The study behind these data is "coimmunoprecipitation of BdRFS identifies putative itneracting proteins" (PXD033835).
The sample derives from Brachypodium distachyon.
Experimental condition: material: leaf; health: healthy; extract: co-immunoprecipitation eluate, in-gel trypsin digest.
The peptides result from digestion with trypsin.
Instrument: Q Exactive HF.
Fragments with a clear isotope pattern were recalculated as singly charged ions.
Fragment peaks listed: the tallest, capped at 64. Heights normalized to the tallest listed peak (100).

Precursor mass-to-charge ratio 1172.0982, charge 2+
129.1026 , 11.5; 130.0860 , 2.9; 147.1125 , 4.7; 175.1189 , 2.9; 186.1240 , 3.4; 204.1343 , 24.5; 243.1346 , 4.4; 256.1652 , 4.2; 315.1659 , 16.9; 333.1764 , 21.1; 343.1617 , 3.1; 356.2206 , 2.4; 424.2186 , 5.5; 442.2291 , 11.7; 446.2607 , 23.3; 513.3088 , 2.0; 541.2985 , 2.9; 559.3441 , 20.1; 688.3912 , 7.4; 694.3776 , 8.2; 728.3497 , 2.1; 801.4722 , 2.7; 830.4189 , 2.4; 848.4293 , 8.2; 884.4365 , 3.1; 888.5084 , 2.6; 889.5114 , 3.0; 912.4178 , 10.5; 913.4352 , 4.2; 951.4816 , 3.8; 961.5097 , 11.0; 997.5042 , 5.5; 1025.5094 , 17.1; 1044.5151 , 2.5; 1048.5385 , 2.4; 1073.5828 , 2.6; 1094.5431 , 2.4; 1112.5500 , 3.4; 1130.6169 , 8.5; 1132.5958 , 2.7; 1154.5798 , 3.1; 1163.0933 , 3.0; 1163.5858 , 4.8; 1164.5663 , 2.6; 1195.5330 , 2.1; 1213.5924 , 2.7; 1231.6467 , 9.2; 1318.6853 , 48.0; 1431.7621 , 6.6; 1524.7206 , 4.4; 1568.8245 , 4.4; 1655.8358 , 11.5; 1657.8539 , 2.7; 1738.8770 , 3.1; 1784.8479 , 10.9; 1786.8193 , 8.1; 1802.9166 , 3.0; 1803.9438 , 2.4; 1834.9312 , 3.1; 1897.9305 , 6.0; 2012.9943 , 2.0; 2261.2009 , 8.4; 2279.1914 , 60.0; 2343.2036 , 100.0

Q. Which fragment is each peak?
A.
- y1, 147.1125
- y2, 204.1343
- y3, 333.1764
- y4, 446.2607
- y5, 559.3441
- y6, 688.3912
- y7, 801.4722
- y8, 888.5084
- y11, 1073.5828
- y12, 1130.6169
- y13, 1231.6467
- y14, 1318.6853
- y15, 1431.7621
- y16, 1568.8245
- y19++, 951.4816
- y21++, 1044.5151
- b3, 256.1652
- b5, 442.2291
- b6, 541.2985
- b9, 912.4178
- b10, 1025.5094
- b11, 1112.5500
- b12, 1213.5924
- b16++, 728.3497
- b19, 1784.8479
- b20, 1897.9305
- y1-NH3, 130.0860
- y2-H2O, 186.1240
- y3-H2O, 315.1659
- b5-H2O, 424.2186
- b9-CH4SO, 848.4293
- b10-CH4SO, 961.5097
- b11-CH4SO, 1048.5385
- b17-H2O, 1524.7206
- a2, 129.1026
- parent-H2O++, 1163.0933
- parent-NH3++, 1163.5858
- int(LE), 243.1346
- int(GVAD), 343.1617
- int(LEL), 356.2206

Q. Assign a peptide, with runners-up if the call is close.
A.
- VGVADVM[+15.9949]SHISTGGGASLELLEGK	very high, 99%

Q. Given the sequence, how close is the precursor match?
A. +1.3 ppm, based on a calculated m/z of 1172.0967.

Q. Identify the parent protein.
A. Phosphoglycerate kinase (LOC100831948, I1HI25), residues 440 to 463.